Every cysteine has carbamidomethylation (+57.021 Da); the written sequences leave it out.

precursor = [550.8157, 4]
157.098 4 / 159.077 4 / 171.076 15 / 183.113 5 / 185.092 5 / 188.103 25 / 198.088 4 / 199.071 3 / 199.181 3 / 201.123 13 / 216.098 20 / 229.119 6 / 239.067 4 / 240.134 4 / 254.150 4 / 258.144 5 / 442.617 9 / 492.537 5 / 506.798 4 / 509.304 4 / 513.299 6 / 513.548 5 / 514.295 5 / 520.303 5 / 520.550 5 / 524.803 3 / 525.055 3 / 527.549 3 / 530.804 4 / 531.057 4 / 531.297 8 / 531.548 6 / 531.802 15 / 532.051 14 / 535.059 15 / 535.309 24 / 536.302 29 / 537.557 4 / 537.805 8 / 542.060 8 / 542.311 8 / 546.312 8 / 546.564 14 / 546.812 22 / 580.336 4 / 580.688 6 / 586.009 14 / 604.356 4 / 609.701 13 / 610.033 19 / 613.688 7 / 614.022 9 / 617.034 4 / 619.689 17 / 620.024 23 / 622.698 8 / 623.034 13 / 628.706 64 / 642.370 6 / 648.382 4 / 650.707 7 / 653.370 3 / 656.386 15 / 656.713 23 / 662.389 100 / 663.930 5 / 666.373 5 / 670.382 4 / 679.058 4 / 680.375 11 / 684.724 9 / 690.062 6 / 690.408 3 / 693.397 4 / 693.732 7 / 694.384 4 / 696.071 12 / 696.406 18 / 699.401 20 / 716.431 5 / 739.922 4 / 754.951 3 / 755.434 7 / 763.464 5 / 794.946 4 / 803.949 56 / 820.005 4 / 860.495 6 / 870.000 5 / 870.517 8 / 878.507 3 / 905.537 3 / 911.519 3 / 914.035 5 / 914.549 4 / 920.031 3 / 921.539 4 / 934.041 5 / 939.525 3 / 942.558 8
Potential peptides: {"NTTGSTIAEIRRLRIEIEK": "high, 99%"}
Mass error: +0.1 ppm; Bond coverage: 9 of 18; Protein: MYND-type zinc finger-containing chromatin reader ZMYND8 (ZMYND8, Q9ULU4); Species: Homo sapiens; Order not fixed by the main ion series: A8-E9, I10-I17, E18-K19
Assignments: 188.103 is a2; 198.088 is b2-H2O; 199.071 is b2-NH3; 216.098 is b2; 258.144 is y2-H2O; 442.617 is y10+++; 546.312 is prec-H2O++++; 546.564 is prec-NH3++++; 546.812 is prec-NH3++++ isotope; 580.688 is y14+++; 609.701 is y15+++; 610.033 is y15+++ isotope; 628.706 is y16+++; 642.370 is b17+++; 662.389 is y17+++; 696.071 is y18+++; 696.406 is y18+++ isotope; 754.951 is y12-NH3++; 763.464 is y12++; 820.005 is y13++; 905.537 is y15-NH3++; 934.041 is y16-NH3++; 942.558 is y16++

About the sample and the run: Species: Homo sapiens. Experimental condition: strain: U2OS; treatment: untreated; time: 0 h; extract: His10-SUMO-2 conjugate purification (denaturing). Proteins were digested with trypsin. The spectra were recorded with HCD fragmentation.